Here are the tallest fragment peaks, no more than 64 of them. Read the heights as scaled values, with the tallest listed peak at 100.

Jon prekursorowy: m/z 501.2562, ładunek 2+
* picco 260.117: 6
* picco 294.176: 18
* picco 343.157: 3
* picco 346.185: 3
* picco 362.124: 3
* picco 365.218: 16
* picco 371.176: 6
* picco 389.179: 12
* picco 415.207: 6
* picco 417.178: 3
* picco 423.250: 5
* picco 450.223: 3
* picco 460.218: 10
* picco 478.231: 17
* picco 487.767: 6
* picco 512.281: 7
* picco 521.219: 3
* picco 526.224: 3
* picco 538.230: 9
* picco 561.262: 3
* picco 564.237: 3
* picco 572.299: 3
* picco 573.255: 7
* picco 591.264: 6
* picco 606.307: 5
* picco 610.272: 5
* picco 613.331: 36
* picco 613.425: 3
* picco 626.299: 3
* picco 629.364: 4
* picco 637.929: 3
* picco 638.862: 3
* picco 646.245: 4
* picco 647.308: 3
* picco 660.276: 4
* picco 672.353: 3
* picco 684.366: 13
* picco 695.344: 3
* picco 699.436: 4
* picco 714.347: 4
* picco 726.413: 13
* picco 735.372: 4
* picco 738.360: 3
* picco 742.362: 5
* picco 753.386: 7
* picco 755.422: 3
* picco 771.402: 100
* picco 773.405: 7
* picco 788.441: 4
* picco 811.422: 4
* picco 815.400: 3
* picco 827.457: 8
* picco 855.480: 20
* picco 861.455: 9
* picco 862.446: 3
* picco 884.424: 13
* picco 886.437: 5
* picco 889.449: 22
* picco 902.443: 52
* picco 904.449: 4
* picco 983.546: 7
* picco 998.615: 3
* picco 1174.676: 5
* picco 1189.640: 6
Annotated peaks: y2 at 294.176; y3 at 365.218; y4 at 512.281; y5 at 613.331; y6 at 684.366; y7 at 771.402; y8 at 902.443; b4 at 389.179; y7-H2O at 753.386; y8-H2O at 884.424; b4-H2O at 371.176
Peptide candidates:
#1 VMSATFAKF | 99%
Calculated monoisotopic mass: 1000.5052 Da
Precursor mass error: -7.3 ppm
Share of listed intensity explained: 49%
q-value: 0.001
Species: Homo sapiens
Observed mass: 1000.498 Da
Order taken from the database: K8-F9

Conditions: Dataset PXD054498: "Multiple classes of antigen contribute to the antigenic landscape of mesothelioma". The sample originates from Homo sapiens. Enzyme field: none; sample not digested. Acquisition instrument: Bruker Daltonics timsTOF series.